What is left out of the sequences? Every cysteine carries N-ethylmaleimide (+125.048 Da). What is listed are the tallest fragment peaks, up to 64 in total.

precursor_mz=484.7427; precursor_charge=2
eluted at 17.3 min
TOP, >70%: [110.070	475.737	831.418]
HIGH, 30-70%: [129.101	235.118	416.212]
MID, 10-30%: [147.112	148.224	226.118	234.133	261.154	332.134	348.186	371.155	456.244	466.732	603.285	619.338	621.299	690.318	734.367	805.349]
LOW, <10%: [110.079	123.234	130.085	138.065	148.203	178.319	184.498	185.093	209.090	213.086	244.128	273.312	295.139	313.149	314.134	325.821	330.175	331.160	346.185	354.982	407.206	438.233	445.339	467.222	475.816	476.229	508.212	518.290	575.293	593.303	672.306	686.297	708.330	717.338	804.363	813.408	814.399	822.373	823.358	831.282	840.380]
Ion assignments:
imm. H	110.070
precursor-H2O^2	475.737
y8	831.418
b2	235.118
y8^2	416.212
y1-H2O	129.101
y7	734.367
y6	619.338
y3	348.186
b3-H2O	332.134
y1	147.112
internal PDTG	371.155
b6	621.299
b6-H2O	603.285
b7-H2O	690.318
b8-NH3	805.349
y2	261.154
internal PD	213.086
b8-H2O	804.363
b5	508.212
y8-H2O^2	407.206
y2-NH3	244.128
a6	593.303
b8	822.373
y7-NH3	717.338
y1-NH3	130.085
internal PDT	314.134
y5	518.290
b7	708.330
precursor-NH3^2	476.229
y8-H2O	813.408
y3-NH3	331.160
y3-H2O	330.175
internal PD-CO	185.093
y8-NH3	814.399
Leading candidate: HPDTGISNK
ID confidence: near certain, 99%
PTMs: none; Calculated monoisotopic mass: 967.4723 Da; Mass error: -1.5 ppm; Bonds covered: 8 of 8; Termini: one end was not made by the enzyme; Order not shown by the fragments: none

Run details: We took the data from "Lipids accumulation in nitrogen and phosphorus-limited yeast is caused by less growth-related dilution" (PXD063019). Organisms in this study: Yarrowia lipolytica and Rhodotorula toruloides. Recorded for this sample: strain: IFO0880; material: cells; method: label-free data-dependent acquisition, Orbitrap Fusion Lumos. Proteins were digested with trypsin. Fragmentation: HCD.